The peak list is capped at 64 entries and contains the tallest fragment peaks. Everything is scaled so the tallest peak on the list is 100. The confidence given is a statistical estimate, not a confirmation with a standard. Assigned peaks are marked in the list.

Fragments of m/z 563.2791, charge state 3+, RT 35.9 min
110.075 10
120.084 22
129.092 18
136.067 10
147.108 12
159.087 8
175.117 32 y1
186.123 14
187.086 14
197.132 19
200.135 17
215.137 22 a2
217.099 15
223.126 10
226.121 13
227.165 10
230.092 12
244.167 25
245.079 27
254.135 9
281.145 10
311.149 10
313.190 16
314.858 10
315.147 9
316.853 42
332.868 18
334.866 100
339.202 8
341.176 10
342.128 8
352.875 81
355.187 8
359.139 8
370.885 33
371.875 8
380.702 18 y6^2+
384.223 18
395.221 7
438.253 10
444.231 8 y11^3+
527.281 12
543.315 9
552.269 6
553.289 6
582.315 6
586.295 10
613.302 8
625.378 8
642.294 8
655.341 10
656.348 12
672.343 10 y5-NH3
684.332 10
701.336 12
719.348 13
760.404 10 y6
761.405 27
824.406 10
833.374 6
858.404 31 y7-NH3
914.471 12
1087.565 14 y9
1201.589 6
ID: ELDENLVDAQETRR
Match confidence: about even, 60%
Neutral mass: 1686.815 Da

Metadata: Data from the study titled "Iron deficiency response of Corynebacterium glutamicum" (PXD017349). Species: Corynebacterium glutamicum ATCC 13032. The sample: strain: ATCC 13032; genotype: wild type; material: cells; medium: glucose minimal medium; time: late exponential phase; treatment: regular iron; dose: 36 µM iron. Protein cleavage by trypsin. Mass spectrometer: TripleTOF 6600.